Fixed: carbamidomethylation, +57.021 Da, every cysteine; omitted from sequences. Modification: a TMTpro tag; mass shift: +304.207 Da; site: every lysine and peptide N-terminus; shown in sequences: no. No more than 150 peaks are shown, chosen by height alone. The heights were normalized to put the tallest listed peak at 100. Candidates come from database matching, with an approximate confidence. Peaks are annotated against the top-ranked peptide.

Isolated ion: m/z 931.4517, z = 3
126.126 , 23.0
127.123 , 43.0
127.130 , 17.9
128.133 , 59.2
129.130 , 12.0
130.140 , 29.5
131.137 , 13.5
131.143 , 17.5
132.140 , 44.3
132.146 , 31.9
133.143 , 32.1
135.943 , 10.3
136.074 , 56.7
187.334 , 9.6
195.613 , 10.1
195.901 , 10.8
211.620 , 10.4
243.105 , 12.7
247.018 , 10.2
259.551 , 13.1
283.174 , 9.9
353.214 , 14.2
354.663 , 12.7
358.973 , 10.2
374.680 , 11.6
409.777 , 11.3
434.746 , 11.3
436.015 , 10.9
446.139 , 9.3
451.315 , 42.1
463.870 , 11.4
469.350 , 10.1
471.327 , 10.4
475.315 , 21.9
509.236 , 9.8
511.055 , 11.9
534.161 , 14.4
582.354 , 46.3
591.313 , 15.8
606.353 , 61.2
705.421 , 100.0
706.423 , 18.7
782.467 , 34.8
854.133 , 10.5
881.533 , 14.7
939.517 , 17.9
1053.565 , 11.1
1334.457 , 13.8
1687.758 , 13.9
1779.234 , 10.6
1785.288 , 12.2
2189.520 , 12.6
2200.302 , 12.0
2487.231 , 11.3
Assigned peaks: b4 705.421, b3 606.353, reporter 128.133, imm Y 136.074, y2 582.354, reporter 132.140, reporter 127.123, y1 451.315, y4 782.467, reporter 133.143, reporter 132.146, reporter 130.140, reporter 126.126, b2 475.315, b4 isotope 706.423, b6 939.517, reporter 127.130, reporter 131.143, y5 881.533, reporter 131.137, internal NQ 243.105, reporter 129.130, b7 1053.565
What it could be: {"GLMVYANQVAS(ph)DMM(ox)VSLMK": "55%", "GLMVYANQVAS(ph)DM(ox)MVSLMK": "40%"}
From protein: A-kinase anchor protein 4 (AKAP4, Q5JQC9) | Location: 332-350 | Species: Homo sapiens

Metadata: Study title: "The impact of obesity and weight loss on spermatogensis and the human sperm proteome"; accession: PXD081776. This sample is of Homo sapiens origin. Protease: trypsin. Data were collected with HCD fragmentation on Q Exactive.